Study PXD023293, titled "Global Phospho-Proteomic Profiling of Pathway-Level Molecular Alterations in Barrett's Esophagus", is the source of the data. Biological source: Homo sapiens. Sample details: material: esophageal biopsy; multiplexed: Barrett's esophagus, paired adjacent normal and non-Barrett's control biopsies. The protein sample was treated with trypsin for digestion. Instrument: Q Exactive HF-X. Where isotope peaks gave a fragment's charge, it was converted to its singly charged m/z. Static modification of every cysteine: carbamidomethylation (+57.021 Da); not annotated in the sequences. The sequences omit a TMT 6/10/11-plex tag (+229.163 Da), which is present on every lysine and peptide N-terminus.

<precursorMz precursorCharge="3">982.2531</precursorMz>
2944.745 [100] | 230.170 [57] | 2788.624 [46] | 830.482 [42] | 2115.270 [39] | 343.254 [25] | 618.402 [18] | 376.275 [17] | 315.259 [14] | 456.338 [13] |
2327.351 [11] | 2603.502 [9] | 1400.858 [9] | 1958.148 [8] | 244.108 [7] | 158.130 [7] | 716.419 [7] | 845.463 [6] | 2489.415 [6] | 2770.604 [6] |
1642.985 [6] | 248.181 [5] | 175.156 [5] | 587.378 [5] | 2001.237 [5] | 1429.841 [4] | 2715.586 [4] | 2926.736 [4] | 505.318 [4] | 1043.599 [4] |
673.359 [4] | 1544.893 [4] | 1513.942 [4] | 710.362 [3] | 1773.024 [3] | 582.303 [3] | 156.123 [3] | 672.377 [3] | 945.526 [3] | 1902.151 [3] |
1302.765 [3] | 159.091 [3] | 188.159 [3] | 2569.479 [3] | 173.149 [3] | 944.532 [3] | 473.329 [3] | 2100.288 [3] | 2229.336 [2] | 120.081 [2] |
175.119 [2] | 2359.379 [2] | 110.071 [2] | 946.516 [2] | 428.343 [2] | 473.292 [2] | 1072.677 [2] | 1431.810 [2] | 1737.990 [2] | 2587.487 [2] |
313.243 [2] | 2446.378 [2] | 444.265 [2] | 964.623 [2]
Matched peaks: 376.275 is y1, 505.318 is y2, 618.402 is y3, 830.482 is y5, 1302.765 is y7, 1431.810 is y8, 1544.893 is y9, 1902.151 is y10, 2100.288 is y12, 2229.336 is y13, 2489.415 is y15, 343.254 is b1, 456.338 is b2, 587.378 is b3, 716.419 is b4, 845.463 is b5, 944.532 is b6, 1043.599 is b7, 1400.858 is b8, 1513.942 is b9, 1642.985 is b10, 2115.270 is b12, 2327.351 is b14, 2569.479 is b16, 315.259 is a1, 428.343 is a2, 2944.745 is precursor, 473.292 is int KD, 230.170 is intact tag
Suggested sequence: IIMEEVVKLEKDPDLEK
Posterior probability: 0.99
Modifications: only the fixed ones | Calculated mass: 2943.7378 Da | Mass error: -0.1 ppm | Bond coverage: 14 of 16 | Organism: Homo sapiens | Neutral mass: 2943.737 Da | Order taken from the database: K11-D12, P13-D14